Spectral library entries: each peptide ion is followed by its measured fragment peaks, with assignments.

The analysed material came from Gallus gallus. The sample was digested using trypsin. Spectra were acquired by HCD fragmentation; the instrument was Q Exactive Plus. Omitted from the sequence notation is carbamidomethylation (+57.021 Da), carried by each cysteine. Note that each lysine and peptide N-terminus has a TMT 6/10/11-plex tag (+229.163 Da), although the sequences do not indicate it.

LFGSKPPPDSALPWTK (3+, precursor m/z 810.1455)
110.071 4
156.076 4
175.156 3
188.160 3
230.169 65 whole tag
256.144 6 internal PW-CO
284.138 5 internal PW
313.244 3
315.259 10 a1
343.253 19 b1
376.274 25 y1
380.730 10 y4²⁺
407.190 6 internal PPPD
473.328 6
477.322 34 y2
482.321 16
490.320 9 b2
495.819 4
496.319 48 b5²⁺
522.852 5
530.851 3
544.844 14 b6²⁺
547.339 3 b3
579.374 7
581.292 4 internal PPDSAL
603.331 4
634.375 5 b4
650.352 3
651.410 6
663.402 15 y3
670.872 11 y10²⁺
676.415 4
678.340 6
698.911 4
699.411 48 b9²⁺
719.394 10 y11²⁺
728.931 4
742.445 5 y4-H2O
742.927 21 b10²⁺
759.448 4
760.452 100 y4
764.450 15
769.444 6 b11-H2O²⁺
777.945 7
778.445 45 b11²⁺
816.492 4
820.988 8
833.511 3
834.508 8
834.987 35 b12²⁺
873.536 10 y5
963.640 10 a5
970.559 3
991.631 26 b5
1031.608 15 y7
1043.585 4 y15²⁺
1135.645 7
1136.153 12
1137.632 7
1243.694 8 y9
1244.678 5
1340.738 7 y10
1437.791 13 y11
1668.955 4 b12
Conf.: near certain

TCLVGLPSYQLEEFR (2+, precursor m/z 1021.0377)
107.035 9
113.449 10
120.080 17 imm. F
175.119 19 y1
175.155 8
188.159 10
204.089 9
230.170 100 whole tag
301.107 9
322.187 25 y2
331.216 18 b1
376.275 56
377.236 16
451.227 9 y3
491.244 24 b2
576.336 17 a3
604.332 27 b3
703.393 17 b4
760.416 26 b5
776.446 11
856.470 12
859.434 12
873.498 31 b6
899.511 11
1012.516 15 precursor-NH3²⁺
1153.567 12
1168.555 20 y9
1265.617 13
1338.644 14 y11
1339.649 19 y11 iso1
1437.754 13 y12
1883.886 28
1885.956 17
1886.889 16
Conf.: near certain

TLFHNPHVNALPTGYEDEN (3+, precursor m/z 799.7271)
102.055 9 imm. E
110.071 9 imm. H
133.061 23 y1
136.075 37 imm. Y
171.112 4 internal PT-CO
181.061 5
181.097 5 internal PT-H2O
193.097 12 internal GY-CO
199.071 5
199.107 5 internal PT
207.124 11 internal PH-CO
217.081 11
221.092 6 internal GY
226.082 4
227.066 21
235.118 7 internal PH
238.118 8 internal PTG-H2O
244.092 17 y2-H2O
245.076 19 y2-NH3
256.129 7 internal PTG
293.112 4 internal YE
331.217 4 b1
359.118 4 y3-H2O
364.718 5 b4²⁺
391.196 10
408.139 4 internal YED
419.191 5 internal PTGY
421.738 17 b5²⁺
444.301 6 b2
448.229 5 internal NPHV
454.248 8
470.265 7 b6²⁺
516.284 5
519.266 7 internal PHVNA
524.797 30
538.794 38 b7²⁺
548.237 6 internal PTGYE
574.331 16
588.329 26 b8²⁺
591.368 11 b3
631.351 5
644.853 4
645.349 65 b9²⁺
663.260 11 internal PTGYED
666.870 13
671.861 4 b10-H2O²⁺
672.356 6 b10-NH3²⁺
680.366 5
680.868 100 b10²⁺
714.898 5
723.413 17
728.424 16 b4
728.897 6 b11-NH3²⁺
729.414 4
737.410 65 b11²⁺
814.471 5 a5
827.453 4 b13-H2O²⁺
842.470 38 b5
855.966 4 b14-H2O²⁺
864.970 6 b14²⁺
924.351 4 y8
932.504 4
1076.580 5 b7
1473.811 6 b11
Conf.: near certain